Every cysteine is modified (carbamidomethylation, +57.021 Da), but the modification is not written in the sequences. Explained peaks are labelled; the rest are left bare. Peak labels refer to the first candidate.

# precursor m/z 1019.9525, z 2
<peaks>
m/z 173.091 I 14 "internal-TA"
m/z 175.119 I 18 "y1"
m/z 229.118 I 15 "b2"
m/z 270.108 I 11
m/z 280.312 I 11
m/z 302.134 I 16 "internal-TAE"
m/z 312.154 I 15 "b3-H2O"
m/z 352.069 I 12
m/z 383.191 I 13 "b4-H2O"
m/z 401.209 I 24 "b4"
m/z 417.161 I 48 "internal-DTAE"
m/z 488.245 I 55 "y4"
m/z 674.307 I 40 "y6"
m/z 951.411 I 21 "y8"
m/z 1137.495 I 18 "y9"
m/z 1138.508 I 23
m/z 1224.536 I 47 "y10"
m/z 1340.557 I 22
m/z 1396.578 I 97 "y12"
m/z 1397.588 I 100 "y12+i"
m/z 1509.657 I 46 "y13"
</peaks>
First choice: IDTAELGDSWNYGESPER, probability 99%
PTMs: none | Formula: C87H127N23O34 | Error: -0.6 ppm | Matched intensity: 88% | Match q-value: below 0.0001 | Source protein: Probable aldehyde dehydrogenase (PA2378, Q9I1A1)

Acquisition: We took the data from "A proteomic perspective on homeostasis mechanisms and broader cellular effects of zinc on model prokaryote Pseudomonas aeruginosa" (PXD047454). Sample species: Pseudomonas aeruginosa PAO1. Digestion of the proteins employed trypsin. Acquired on Q Exactive.